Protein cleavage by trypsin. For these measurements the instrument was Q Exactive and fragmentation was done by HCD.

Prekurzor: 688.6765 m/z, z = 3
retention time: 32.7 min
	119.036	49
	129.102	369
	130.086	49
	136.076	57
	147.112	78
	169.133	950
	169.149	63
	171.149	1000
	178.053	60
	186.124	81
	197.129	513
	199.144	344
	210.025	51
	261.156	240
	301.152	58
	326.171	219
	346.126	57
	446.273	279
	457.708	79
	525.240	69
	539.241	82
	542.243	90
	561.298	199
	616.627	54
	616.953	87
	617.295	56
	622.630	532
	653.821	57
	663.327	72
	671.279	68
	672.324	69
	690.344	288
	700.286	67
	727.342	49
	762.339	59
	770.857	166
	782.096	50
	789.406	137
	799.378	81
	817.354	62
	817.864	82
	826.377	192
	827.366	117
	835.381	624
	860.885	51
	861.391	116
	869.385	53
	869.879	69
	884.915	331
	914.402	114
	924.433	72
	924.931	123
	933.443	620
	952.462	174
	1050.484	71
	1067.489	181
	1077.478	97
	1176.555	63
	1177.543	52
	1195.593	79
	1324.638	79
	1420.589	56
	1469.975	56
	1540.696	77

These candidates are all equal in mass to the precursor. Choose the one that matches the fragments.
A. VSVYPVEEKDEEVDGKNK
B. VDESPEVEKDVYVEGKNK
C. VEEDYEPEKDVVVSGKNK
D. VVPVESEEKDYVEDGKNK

VVPVESEEKDYVEDGKNK (D).

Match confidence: 99%
Ions assigned: y1 (147.11) | y2 (261.16) | y4 (446.27) | y5 (561.30) | y6 (690.34) | y7 (789.41) | y8 (952.46) | y9 (1067.49) | y10 (1195.59) | y11 (1324.64) | y12^2 (727.34) | y13 (1540.70) | y13^2 (770.86) | y14^2 (835.38) | y15^2 (884.92) | y16^2 (933.44) | y16^3 (622.63) | b2 (199.14) | y1-H2O (129.10) | y1-NH3 (130.09) | y6-H2O (672.32) | y9-NH3 (1050.48) | y9-H2O^2 (525.24) | y11-H2O^2 (653.82) | y13-NH3^2 (762.34) | y14-H2O^2 (826.38) | y16-H2O^2 (924.43) | y16-NH3^2 (924.93) | a2 (171.15) | internal-VP-CO (169.13) | internal-GK (186.12) | internal-VP (197.13) | internal-DGK (301.15) | internal-PVE (326.17) | internal-ESE (346.13) | internal-PVESE (542.24) | Y immonium (136.08)